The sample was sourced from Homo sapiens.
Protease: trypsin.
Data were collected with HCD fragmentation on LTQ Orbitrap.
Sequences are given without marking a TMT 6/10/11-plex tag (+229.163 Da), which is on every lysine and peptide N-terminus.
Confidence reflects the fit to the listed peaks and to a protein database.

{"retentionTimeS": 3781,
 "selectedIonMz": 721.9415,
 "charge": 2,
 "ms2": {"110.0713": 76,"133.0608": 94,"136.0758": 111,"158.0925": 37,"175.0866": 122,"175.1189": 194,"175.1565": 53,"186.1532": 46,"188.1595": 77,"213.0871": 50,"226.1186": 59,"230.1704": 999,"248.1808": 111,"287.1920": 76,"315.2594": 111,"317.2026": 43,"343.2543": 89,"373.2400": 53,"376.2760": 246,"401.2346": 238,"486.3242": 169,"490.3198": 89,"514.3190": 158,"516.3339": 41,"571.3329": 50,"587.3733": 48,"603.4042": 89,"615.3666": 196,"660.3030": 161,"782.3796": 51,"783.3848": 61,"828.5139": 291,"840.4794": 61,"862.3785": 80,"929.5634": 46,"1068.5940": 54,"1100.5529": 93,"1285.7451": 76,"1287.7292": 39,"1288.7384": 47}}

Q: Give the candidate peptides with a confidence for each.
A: GNITPQLNK (very strong)

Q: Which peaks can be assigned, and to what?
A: y(1) = 376.2760 | y(2) = 490.3198 | y(3) = 603.4042 | y(5) = 828.5139 | y(6) = 929.5634 | b(1) = 287.1920 | b(2) = 401.2346 | b(3) = 514.3190 | b(4) = 615.3666 | b(6) = 840.4794 | a(2) = 373.2400 | a(3) = 486.3242 | a(4) = 587.3733 | intact tag = 230.1704

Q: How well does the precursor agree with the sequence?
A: The expected m/z is 721.9402, making the error +1.8 ppm.

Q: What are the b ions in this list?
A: b1, b2, b3, b4 and b6.